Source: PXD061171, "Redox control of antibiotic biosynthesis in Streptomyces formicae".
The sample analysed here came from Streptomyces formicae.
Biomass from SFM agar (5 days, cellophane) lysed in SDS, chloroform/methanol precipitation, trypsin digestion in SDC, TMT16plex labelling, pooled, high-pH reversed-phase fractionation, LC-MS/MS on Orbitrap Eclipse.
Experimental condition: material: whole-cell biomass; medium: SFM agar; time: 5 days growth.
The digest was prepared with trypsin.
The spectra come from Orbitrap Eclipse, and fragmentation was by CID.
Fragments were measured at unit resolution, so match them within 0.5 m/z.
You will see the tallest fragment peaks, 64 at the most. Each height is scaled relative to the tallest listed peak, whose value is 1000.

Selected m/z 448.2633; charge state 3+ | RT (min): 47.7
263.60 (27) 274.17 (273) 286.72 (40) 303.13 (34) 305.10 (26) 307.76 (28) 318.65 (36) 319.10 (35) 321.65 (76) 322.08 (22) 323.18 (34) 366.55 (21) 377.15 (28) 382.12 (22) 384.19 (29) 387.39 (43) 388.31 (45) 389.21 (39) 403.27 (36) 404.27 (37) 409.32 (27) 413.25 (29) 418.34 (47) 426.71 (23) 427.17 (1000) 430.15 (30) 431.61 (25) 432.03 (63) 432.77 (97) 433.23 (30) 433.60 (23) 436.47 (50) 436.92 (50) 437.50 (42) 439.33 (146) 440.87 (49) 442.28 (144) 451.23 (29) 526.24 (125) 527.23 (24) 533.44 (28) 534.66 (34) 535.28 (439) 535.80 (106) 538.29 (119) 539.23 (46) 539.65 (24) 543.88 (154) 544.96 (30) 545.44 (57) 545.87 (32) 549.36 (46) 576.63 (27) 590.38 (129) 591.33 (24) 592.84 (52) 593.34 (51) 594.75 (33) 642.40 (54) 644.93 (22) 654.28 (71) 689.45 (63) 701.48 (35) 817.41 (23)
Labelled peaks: y2 274.17; b1 418.34; precursor-H2O+++ 442.28; y4 526.24; y4 M+1 527.23; b7++ 535.28; b3 590.38; b3 M+1 591.33; y5 654.28; b4 689.45; b5 817.41
Call: (+304.21)-ITAVQHDVR
How sure: firm
Modified residues: a TMTpro tag on the N-terminus; Mass error: -0.6 ppm; Intensity explained: 29%; Bond coverage: 5 of 8; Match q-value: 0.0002; From protein: Thioredoxin reductase (KY5_7988c, A0A291QNA3); Position in protein: 88-96; Species: Streptomyces formicae